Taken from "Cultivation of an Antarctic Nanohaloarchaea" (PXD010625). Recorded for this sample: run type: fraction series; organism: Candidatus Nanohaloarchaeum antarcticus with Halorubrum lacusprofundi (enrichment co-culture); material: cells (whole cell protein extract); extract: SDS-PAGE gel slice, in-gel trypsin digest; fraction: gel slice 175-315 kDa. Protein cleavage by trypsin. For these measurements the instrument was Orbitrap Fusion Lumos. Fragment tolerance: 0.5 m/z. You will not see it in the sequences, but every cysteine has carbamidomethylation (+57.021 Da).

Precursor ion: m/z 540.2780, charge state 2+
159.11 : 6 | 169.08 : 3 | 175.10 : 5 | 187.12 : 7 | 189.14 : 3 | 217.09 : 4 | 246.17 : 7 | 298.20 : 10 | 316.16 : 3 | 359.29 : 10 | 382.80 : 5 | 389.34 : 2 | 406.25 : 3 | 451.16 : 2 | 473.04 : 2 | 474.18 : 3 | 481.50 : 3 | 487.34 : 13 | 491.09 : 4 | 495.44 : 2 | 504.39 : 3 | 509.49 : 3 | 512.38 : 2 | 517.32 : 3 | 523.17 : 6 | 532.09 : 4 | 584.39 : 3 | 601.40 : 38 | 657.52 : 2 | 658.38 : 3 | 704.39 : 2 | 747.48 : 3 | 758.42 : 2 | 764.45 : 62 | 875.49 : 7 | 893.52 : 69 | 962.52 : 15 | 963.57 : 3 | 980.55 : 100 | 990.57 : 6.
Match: VSEYNQLAR
Est. probability: 0.99
Other possibilities: -
Modifications: none; Mass error: +0.7 ppm
Fragment matches: 159.11 a2 | 169.08 b2-H2O | 175.10 y1 | 187.12 b2 | 246.17 y2 | 298.20 b3-H2O | 316.16 b3 | 359.29 y3 | 382.80 y6²⁺ | 487.34 y4 | 584.39 y5-NH3 | 601.40 y5 | 704.39 b6-NH3 | 747.48 y6-NH3 | 764.45 y6 | 875.49 y7-H2O | 893.52 y7 | 962.52 y8-H2O | 980.55 y8